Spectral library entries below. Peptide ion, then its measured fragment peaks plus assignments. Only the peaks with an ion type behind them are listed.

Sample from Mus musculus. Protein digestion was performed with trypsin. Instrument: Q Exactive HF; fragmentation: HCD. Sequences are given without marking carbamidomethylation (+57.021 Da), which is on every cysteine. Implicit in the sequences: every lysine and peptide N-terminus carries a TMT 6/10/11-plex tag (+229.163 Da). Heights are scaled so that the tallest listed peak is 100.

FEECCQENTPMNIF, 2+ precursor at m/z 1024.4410
(120.081, 8) (imm. F) / (133.043, 7) (imm. C(cam)) /
(230.171, 19) (tag ion) / (343.144, 100) (internal PMN) /
(377.239, 10) (b1) / (444.192, 10) (internal NTPM) /
(456.228, 44) (internal PMNI) / (506.282, 22) (b2) /
(604.280, 13) (y5-NH3) / (621.307, 18) (y5) /
(635.324, 30) (b3) / (767.360, 8) (a4) /
(795.355, 39) (b4) / (927.390, 13) (a5) /
(955.386, 28) (b5) / (1055.450, 13) (a6) /
(1083.445, 40) (b6) / (1184.490, 12) (a7) /
(1212.488, 58) (b7) / (1298.537, 8) (a8) /
(1326.531, 58) (b8) / (1399.584, 20) (a9) /
(1409.566, 19) (b9-H2O) / (1427.578, 38) (b9)
Probability correct: 99%

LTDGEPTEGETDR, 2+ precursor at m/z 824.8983
(112.087, 3) (imm. R-NH3) / (158.093, 4) (y1-NH3) /
(175.119, 40) (y1) / (230.170, 24) (tag ion) /
(273.119, 4) (y2-NH3) / (290.146, 5) (y2) /
(315.260, 12) (a1) / (343.255, 21) (b1) /
(374.167, 4) (y3-NH3) / (391.193, 9) (y3) /
(416.305, 3) (a2) / (444.302, 15) (b2) /
(541.319, 2) (b3-H2O) / (559.330, 100) (b3) /
(577.258, 19) (y5) / (616.352, 3) (b4) /
(717.400, 6) (a5) / (745.393, 24) (b5) /
(815.892, 8) (precursor-H2O++) / (887.379, 2) (y8-NH3) /
(904.401, 26) (y8) / (943.490, 3) (b7) /
(1033.453, 2) (y9) / (1044.540, 2) (a8) /
(1072.546, 8) (b8) / (1073.433, 2) (y10-NH3) /
(1090.465, 94) (y10) / (1187.484, 5) (y11-H2O) /
(1205.495, 13) (y11) / (1258.596, 6) (b10) /
(1306.542, 15) (y12) / (1474.670, 9) (b12)
Probability correct: 99%